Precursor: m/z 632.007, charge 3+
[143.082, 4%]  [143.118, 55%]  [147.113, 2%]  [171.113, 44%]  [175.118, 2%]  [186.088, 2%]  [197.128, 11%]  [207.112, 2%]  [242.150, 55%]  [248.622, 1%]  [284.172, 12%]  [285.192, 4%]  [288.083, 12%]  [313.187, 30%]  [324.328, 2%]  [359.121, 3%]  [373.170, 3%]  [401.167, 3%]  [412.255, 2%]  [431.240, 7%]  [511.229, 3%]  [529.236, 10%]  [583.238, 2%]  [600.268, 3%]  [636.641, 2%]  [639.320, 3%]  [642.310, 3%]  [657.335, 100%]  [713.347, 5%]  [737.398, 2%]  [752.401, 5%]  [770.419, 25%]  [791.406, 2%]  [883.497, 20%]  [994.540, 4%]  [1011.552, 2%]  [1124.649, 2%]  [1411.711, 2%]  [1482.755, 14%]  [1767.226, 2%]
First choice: AVAAVAN[Deamidated]GDLQIIPEFHK
Confidence: 95%
From protein: Valine--tRNA ligase (glp-4, Q9U1Q4) | Location: 471-488 | Order not fixed by the main ion series: A1-V2, N7-D9, P14-E15
Assigned peaks:
[143.082, 4%](internal AA)  [143.118, 55%](a2)  [147.113, 2%](y1)  [171.113, 44%](b2)  [175.118, 2%](n/a)  [186.088, 2%](n/a)  [197.128, 11%](n/a)  [207.112, 2%](n/a)  [242.150, 55%](b3)  [248.622, 1%](n/a)  [284.172, 12%](y2)  [285.192, 4%](a4)  [288.083, 12%](internal N[Deamidated]GD)  [313.187, 30%](b4)  [324.328, 2%](n/a)  [359.121, 3%](internal AN[Deamidated]GD)  [373.170, 3%](n/a)  [401.167, 3%](internal N[Deamidated]GDL)  [412.255, 2%](b5)  [431.240, 7%](y3)  [511.229, 3%](internal PEFH)  [529.236, 10%](n/a)  [583.238, 2%](n/a)  [600.268, 3%](n/a)  [636.641, 2%](n/a)  [639.320, 3%](y5-18)  [642.310, 3%](n/a)  [657.335, 100%](y5)  [713.347, 5%](n/a)  [737.398, 2%](n/a)  [752.401, 5%](y6-18)  [770.419, 25%](y6)  [791.406, 2%](n/a)  [883.497, 20%](y7)  [994.540, 4%](y8-17)  [1011.552, 2%](y8)  [1124.649, 2%](y9)  [1411.711, 2%](y12)  [1482.755, 14%](y13)  [1767.226, 2%](n/a)

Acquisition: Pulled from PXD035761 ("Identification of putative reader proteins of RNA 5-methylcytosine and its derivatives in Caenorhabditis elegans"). Organism: Caenorhabditis elegans. Conditions of this sample: material: whole worm lysate, RNA bait pulldown; time: gravid adult; medium: NGM plates with E. coli HB101. The proteins had been digested by trypsin. Acquisition instrument: Q Exactive. Where isotope peaks gave a fragment's charge, it was converted to its singly charged m/z.